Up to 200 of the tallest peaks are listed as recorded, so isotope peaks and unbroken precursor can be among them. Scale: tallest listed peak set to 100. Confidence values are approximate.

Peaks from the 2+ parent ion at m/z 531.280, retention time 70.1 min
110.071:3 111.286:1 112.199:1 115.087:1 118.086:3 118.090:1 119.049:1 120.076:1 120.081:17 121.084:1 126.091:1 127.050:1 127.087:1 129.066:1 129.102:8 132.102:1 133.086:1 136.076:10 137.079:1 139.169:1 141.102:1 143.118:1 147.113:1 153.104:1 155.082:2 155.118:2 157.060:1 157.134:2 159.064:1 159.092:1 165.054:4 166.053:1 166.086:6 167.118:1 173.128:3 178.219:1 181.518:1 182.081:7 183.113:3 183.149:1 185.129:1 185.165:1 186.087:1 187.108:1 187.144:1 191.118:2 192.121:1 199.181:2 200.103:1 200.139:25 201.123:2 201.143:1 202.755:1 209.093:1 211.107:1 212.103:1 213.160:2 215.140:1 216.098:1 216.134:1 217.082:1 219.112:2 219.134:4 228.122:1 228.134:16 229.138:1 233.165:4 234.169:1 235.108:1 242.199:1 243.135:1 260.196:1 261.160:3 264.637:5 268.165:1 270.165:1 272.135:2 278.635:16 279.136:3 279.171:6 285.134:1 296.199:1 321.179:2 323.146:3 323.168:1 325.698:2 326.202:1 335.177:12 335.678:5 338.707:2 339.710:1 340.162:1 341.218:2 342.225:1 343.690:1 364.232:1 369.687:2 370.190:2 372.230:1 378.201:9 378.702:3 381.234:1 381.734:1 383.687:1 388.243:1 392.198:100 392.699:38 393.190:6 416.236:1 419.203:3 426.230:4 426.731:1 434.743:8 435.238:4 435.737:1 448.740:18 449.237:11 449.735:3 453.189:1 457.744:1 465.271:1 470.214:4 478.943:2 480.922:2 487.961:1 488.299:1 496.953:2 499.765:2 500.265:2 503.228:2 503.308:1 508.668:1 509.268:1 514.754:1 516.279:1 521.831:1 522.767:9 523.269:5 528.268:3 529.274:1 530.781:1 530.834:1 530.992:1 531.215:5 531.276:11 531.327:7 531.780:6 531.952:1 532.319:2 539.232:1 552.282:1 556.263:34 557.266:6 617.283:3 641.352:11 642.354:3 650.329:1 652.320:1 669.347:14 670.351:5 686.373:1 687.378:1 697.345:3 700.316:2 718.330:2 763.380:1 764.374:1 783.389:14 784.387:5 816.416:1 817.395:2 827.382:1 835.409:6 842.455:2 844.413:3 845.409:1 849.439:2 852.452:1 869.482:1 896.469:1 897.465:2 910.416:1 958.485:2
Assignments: 166.086 -> y1 +F, 279.171 -> y2 +L, 272.135 -> b2 +RD, 419.203 -> b3 +F, 556.263 -> b4 +H, 278.635 -> b4^2, 669.347 -> b5 +I, 335.177 -> b5^2, 783.389 -> b6 +N, 392.198 -> b6^2, 896.469 -> b7 +L, 448.740 -> b7^2, 261.160 -> y2-H2O, 539.232 -> b4-NH3, 652.320 -> b5-NH3, 383.687 -> b6-NH3^2, 528.268 -> a4, 641.352 -> a5, 522.767 -> precursor-NH3^2, 200.139 -> internal-IN-CO, 228.134 -> internal-IN, 285.134 -> internal-FH, 341.218 -> internal-INL, 110.071 -> imm H, 120.081 -> imm F, 121.084 -> imm F isotope, 201.143 -> internal-IN-CO isotope, 229.138 -> internal-IN isotope, 279.136 -> b4^2 isotope, 335.678 -> b5^2 isotope, 342.225 -> internal-INL isotope, 392.699 -> b6^2 isotope, 449.237 -> b7^2 isotope, 449.735 -> b7^2 2nd isotope, 523.269 -> precursor-NH3^2 isotope, 529.274 -> a4 isotope, 557.266 -> b4 isotope, 642.354 -> a5 isotope, 670.351 -> b5 isotope, 784.387 -> b6 isotope
Candidates: {"RDFHINLF": 0.98}
Bonds covered: 6 of 7; Order taken from the database: R1-D2

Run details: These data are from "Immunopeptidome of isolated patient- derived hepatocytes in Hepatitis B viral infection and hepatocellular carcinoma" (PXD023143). Taxon: Homo sapiens. Experimental condition: extract: HLA-I bound peptides (immunoprecipitation). The peptides went into the measurement without being digested by a protease. Precursors were fragmented using HCD; instrument: Orbitrap Fusion Lumos.